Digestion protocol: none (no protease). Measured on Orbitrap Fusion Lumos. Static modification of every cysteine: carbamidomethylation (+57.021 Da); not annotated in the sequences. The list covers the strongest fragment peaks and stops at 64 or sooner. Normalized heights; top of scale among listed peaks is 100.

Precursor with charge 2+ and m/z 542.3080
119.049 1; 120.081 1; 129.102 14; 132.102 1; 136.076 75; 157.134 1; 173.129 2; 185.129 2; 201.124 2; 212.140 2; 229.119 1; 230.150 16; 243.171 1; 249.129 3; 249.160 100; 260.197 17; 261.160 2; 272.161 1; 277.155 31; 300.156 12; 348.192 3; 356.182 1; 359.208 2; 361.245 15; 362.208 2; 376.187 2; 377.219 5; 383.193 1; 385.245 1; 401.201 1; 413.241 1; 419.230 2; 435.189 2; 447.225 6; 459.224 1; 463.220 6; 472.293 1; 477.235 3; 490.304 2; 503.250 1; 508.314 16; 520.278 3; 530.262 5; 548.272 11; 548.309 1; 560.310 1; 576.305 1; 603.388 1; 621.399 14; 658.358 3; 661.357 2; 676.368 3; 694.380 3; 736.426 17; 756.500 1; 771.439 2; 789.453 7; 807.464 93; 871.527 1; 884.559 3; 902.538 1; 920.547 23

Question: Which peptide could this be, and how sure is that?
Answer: {"YLADIFTKL": "99%"}

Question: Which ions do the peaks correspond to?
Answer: 132.10 is y1, 260.20 is y2, 361.25 is y3, 508.31 is y4, 621.40 is y5, 736.43 is y6, 807.46 is y7, 920.55 is y8, 277.16 is b2, 348.19 is b3, 463.22 is b4, 576.31 is b5, 243.17 is y2-NH3, 490.30 is y4-H2O, 603.39 is y5-H2O, 789.45 is y7-H2O, 902.54 is y8-H2O, 249.16 is a2, 548.31 is a5, 157.13 is internal-LA-CO, 185.13 is internal-LA, 201.12 is internal-DI-CO, 212.14 is internal-TK-H2O, 229.12 is internal-DI, 230.15 is internal-TK, 261.16 is internal-IF, 300.16 is internal-LAD, 359.21 is internal-FTK-H2O, 362.21 is internal-IFT, 376.19 is internal-DIF, 377.22 is internal-FTK, 413.24 is internal-LADI, 447.23 is internal-ADIF, 477.24 is internal-DIFT, 120.08 is F immonium, 136.08 is Y immonium